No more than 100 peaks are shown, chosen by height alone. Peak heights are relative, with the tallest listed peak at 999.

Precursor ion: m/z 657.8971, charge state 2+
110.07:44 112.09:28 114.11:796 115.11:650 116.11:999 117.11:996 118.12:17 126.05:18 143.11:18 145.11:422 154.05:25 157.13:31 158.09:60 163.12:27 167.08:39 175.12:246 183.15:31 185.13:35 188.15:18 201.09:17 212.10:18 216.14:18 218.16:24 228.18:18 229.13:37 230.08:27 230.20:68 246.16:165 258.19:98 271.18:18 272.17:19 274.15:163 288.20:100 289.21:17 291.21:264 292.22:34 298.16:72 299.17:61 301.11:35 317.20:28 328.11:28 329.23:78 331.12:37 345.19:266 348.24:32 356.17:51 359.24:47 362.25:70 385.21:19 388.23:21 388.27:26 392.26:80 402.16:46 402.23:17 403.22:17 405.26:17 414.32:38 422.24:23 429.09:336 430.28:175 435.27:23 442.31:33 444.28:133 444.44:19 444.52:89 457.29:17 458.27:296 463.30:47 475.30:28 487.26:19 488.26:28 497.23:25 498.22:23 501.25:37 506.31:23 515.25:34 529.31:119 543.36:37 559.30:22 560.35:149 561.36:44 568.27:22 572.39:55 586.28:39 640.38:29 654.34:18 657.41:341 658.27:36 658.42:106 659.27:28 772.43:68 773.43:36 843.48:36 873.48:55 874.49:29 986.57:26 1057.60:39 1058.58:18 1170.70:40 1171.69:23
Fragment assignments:
y1 175.12
y2 246.16
y3 359.24
y8 873.48
y9 986.57
y10 1057.60
y10 2+ 529.31
b1 258.19
b2 329.23
b3 442.31
b4 543.36
b6 772.43
b7 843.48
y1-NH3 158.09
y2-NH3 229.13
b5-H2O 640.38
a1 230.20
a3 414.32
NAL internal 299.17
DNA internal 301.11
TDN internal 331.12
TDNA internal 402.16
Imm-R-NH3 112.09
tag ion 145.11
reporter ion 114.11
reporter ion 115.11
reporter ion 116.11
reporter ion 117.11
reporter ion M+1 118.12
b6 M+1 773.43
Leading candidate: (itraq4)-IALTDNALIAR
Confidence: 0.99
Modified residues: an iTRAQ 4-plex tag on the N-terminus | Molecular formula: C55[13C]3H103N16[15N]O17 | Precursor error: +0.6 ppm | Explained intensity: 57% | Backbone bonds with an ion: 9 of 10 | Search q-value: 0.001 | From protein: Large ribosomal subunit protein uL30 (RPL7, P18124) | Taxon: Homo sapiens | Precursor neutral mass: 1313.780 Da

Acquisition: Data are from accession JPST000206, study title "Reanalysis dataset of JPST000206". Sample species: Homo sapiens. Quantitative phosphoproteomics comparing a metastatic clone of the colorectal cancer cell line HCT116 with its non-metastatic parent clone. Conditions of this sample: strain: HCT116; material: cells; extract: IMAC phosphopeptide enrichment; itraq mix: metastatic clone (116, 117) and non-metastatic parent clone (114, 115). The peptides come from proteins digested with trypsin. Note that the instrument was LTQ Orbitrap Velos.